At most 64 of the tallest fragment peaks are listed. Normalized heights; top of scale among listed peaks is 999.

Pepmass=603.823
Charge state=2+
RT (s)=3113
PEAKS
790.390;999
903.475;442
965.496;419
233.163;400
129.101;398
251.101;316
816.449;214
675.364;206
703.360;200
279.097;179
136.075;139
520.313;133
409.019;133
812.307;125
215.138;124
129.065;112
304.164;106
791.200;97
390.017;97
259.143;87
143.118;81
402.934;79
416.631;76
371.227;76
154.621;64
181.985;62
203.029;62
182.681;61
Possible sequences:
  GVFIDTADQLK - probable, 90%
Molecular formula: C54H87N13O18 | Calculated monoisotopic mass: 1205.6292 Da | Intensity explained: 41% | Cleavages seen: 3 of 10 | Precursor neutral mass: 1205.631 Da | Order not fixed by the main ion series: G1-F3, T6-K11
Identified fragments: 675.364 -> y6, 790.390 -> y7, 903.475 -> y8, 304.164 -> b3, 371.227 -> y3-NH3, 129.101 -> a2

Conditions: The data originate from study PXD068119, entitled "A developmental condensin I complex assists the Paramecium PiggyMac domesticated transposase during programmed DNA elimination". Sample organism: Paramecium tetraurelia. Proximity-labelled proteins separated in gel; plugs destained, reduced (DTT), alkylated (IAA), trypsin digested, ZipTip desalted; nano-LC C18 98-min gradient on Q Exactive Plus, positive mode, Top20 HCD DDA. Digestion enzyme: trypsin.